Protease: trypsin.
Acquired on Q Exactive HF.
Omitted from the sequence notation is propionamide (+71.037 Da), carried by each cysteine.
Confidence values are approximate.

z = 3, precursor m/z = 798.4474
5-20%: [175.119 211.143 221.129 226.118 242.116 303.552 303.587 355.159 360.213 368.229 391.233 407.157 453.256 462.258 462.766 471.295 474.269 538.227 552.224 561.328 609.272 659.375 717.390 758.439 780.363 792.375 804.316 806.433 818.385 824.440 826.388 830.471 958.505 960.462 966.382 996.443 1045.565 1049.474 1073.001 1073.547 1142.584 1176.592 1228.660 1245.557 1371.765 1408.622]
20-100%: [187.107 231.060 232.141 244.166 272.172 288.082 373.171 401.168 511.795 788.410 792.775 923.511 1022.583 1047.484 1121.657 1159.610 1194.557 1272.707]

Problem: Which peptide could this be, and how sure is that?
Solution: RPVPLCSVVVINSQLDKLEGR
How sure: firm

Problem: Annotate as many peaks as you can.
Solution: y10 1159.610, b8 923.511, b9 1022.583, b10 1121.657, y2 232.141, b9++ 511.795, y11 1272.707, precursor-NH3+++ 792.775, y6 717.390, y12 1371.765, y7 830.471, y1 175.119, b10++ 561.328, b8++ 462.258, b8-H2O++ 453.256, y10-NH3 1142.584, y9 1045.565, b7 824.440, b7-H2O 806.433, y4 474.269

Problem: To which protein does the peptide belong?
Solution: Acyl-coenzyme A thioesterase THEM4 (THEM4, A1A4L1), residues 183 to 203.

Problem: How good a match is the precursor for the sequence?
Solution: We calculate m/z 798.4493, so the error is -2.4 ppm.

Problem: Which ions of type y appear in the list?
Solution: y1, y2, y4, y6, y7, y9, y10, y11 and y12.